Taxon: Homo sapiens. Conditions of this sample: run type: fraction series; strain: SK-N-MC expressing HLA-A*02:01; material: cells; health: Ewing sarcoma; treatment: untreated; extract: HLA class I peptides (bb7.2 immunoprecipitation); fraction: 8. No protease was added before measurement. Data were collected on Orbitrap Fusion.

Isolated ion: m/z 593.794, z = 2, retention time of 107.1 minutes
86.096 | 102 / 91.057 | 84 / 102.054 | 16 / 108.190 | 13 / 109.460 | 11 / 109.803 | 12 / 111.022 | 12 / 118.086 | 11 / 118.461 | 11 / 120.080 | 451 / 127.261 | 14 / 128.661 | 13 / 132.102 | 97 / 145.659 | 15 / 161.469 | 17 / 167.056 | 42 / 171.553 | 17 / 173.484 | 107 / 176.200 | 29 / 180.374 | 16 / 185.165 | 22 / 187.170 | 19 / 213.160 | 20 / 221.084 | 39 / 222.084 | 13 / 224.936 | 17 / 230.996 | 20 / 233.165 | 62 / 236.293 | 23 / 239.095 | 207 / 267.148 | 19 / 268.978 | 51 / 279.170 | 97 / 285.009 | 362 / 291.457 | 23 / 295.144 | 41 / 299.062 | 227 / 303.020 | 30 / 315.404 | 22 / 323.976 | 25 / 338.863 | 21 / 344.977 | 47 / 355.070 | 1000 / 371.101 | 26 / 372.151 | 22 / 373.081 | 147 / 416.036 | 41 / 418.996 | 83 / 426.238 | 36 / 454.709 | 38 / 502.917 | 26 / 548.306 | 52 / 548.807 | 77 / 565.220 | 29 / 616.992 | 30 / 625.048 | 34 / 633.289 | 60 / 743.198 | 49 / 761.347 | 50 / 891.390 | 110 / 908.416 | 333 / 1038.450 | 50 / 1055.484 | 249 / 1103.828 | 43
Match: FLENEQFFL, high
Modifications: none; Intensity explained: 34%; Bonds covered: 4 of 8; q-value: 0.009; Precursor neutral mass: 1185.573 Da; Order not fixed by the main ion series: F1-E5
Peaks accounted for:
ion	m/z
imm(L/I)	86.096
imm(E)	102.054
imm(F)	120.080
y1+	132.102
a2+	233.165
y2+	279.170
int NEQ	372.151
y3+	426.238
b5+	633.289
b6+	761.347
b7-NH3+	891.390
b7+	908.416
b8-NH3+	1038.450
b8+	1055.484